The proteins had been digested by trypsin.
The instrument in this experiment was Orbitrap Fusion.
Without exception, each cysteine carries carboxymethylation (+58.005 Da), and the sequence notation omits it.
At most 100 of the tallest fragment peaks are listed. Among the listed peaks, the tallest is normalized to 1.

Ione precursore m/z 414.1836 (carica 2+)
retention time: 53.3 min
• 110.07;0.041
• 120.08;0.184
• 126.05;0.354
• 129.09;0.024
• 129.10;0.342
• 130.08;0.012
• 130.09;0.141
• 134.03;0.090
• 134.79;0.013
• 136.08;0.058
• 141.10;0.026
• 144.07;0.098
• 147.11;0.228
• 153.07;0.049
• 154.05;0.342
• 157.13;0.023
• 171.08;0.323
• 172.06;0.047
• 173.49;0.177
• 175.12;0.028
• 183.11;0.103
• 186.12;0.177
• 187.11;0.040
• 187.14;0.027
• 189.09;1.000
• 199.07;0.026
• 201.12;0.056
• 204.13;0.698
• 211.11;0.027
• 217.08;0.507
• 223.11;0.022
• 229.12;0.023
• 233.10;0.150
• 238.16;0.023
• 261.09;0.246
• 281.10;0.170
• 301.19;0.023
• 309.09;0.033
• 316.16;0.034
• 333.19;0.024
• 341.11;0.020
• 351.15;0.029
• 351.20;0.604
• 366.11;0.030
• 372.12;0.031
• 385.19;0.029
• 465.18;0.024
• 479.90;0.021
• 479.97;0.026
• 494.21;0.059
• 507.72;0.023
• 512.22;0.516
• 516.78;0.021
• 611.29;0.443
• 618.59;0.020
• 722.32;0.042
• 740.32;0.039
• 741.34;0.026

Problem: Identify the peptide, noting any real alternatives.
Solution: SEVCFGK [99%]

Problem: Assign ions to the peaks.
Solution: {"120.08": "imm. F", "129.10": "y(1)-H2O", "130.09": "y(1)-NH3", "147.11": "y(1)", "186.12": "y(2)-H2O", "187.11": "y(2)-NH3", "189.09": "a(2)", "199.07": "b(2)-H2O", "201.12": "EV-CO internal", "204.13": "y(2)", "211.11": "EV-H2O internal", "217.08": "b(2)", "229.12": "EV internal", "233.10": "VC-CO internal", "261.09": "VC internal", "281.10": "CF-CO internal", "309.09": "CF internal", "333.19": "y(3)-H2O", "351.20": "y(3)", "366.11": "CFG internal", "465.18": "VCFG internal", "494.21": "y(4)-H2O", "512.22": "y(4)", "611.29": "y(5)", "722.32": "y(6)-H2O", "740.32": "y(6)"}

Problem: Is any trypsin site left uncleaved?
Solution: No missed cleavages.

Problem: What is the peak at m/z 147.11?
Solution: The ion y(1) accounts for m/z 147.11: the last residue (K), charge 1+.